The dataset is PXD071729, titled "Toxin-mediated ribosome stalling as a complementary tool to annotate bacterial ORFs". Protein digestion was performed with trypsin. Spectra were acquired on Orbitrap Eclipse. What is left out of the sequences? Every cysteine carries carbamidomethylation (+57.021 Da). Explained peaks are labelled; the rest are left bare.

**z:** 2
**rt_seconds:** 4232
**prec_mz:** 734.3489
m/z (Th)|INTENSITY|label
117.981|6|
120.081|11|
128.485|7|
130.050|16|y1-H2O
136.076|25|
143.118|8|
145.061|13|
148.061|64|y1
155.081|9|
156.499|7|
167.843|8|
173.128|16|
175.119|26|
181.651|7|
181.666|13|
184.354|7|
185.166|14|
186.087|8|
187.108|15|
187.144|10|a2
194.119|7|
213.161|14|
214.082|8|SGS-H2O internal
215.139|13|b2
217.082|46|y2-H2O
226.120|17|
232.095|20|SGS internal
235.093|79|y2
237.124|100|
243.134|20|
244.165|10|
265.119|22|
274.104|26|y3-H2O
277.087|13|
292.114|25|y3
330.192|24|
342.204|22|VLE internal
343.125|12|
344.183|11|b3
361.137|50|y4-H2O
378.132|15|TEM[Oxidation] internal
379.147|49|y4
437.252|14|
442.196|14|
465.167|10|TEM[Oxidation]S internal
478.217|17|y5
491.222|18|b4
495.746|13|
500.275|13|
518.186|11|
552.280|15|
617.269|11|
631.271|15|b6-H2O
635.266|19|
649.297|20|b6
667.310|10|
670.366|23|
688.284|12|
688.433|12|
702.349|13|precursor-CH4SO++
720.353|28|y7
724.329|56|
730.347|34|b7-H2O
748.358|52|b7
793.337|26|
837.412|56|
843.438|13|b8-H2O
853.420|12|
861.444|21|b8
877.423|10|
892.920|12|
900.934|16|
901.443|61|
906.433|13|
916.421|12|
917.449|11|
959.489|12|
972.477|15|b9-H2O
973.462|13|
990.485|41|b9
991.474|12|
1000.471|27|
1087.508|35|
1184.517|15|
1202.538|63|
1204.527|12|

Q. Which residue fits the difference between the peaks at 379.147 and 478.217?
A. Measured gap 99.070 versus residue mass 99.068: a match to valine (V).

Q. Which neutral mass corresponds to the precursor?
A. (m/z − 1.00728) × 2 = 1466.683 Da.

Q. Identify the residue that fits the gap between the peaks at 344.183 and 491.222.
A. Gap: 147.039 | Match: methionine (M) with oxidation | Residue mass: 147.035

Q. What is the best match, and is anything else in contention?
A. LTEM[Oxidation]SAVLEVSGSE
Probability: 0.99
Another precursor seems to contribute: TYDSYLGDDYVR/2 at m/z 733.83, with y1 175.12, b2 265.12, y3 437.25, y4 552.28, y5 667.31, y6 724.33, y7 837.41, y8 1000.47, y9 1087.51, y10 1202.54